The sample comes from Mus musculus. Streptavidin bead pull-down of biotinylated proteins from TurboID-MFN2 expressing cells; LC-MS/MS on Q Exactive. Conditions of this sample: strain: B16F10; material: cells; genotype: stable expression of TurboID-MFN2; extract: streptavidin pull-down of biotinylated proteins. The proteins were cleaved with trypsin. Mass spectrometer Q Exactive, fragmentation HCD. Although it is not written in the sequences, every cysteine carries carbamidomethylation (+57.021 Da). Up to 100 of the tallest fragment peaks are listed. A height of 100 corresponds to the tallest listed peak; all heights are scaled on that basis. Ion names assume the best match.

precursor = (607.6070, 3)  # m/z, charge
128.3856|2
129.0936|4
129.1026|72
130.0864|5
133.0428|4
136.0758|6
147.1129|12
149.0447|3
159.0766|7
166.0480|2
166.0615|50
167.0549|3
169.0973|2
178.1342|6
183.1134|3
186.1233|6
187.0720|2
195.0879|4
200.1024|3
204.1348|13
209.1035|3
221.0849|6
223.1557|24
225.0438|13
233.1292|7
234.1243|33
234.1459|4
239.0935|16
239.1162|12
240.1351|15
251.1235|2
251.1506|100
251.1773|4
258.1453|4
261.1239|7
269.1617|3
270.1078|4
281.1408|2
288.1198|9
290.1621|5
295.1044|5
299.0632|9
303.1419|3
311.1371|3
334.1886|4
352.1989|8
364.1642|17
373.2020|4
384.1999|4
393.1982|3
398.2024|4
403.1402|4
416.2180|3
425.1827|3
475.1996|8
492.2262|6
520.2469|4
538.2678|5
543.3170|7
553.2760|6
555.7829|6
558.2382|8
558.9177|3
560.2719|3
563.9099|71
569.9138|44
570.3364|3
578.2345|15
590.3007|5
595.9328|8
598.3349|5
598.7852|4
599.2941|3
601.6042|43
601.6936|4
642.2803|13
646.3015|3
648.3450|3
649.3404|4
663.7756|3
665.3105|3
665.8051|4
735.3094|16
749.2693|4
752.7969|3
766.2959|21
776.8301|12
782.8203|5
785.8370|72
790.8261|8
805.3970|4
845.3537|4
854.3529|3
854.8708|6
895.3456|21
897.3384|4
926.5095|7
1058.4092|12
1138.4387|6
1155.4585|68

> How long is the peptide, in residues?
Peptide length = 15 residues.

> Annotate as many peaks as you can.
[(147.1129, "y1 +K"), (204.1348, "y2 +G"), (364.1642, "y3 +C"), (492.2262, "y4 +Q"), (766.2959, "y6 +CN"), (895.3456, "y7 +E"), (1058.4092, "y8 +Y"), (1155.4585, "y9 +P"), (578.2345, "y9(2+)"), (642.2803, "y10(2+) +K"), (735.3094, "y12(2+) +GE"), (785.8370, "y13(2+) +T"), (854.3529, "y14(2+) +H"), (569.9138, "y14(3+)"), (251.1506, "b2 +IH"), (352.1989, "b3 +T"), (538.2678, "b5 +GE"), (665.3105, "b11(2+)"), (129.1026, "y1-H2O"), (130.0864, "y1-NH3"), (186.1233, "y2-H2O"), (475.1996, "y4-NH3"), (749.2693, "y6-NH3"), (1138.4387, "y9-NH3"), (776.8301, "y13-H2O(2+)"), (845.3537, "y14-H2O(2+)"), (334.1886, "b3-H2O"), (520.2469, "b5-H2O"), (648.3450, "b6-H2O"), (649.3404, "b6-NH3"), (373.2020, "b7-H2O(2+)"), (223.1557, "a2"), (601.6042, "parent-H2O(3+)"), (159.0766, "internal TG"), (187.0720, "internal GE"), (233.1292, "internal PY-CO"), (239.1162, "internal HT"), (240.1351, "internal EK-H2O"), (258.1453, "internal EK"), (261.1239, "internal PY"), (270.1078, "internal TGE-H2O"), (288.1198, "internal TGE"), (403.1402, "internal CNQ"), (416.2180, "internal TGEK"), (133.0428, "imm C(cam)"), (136.0758, "imm Y")]

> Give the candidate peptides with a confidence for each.
IHTGEKPYECNQCGK (probable)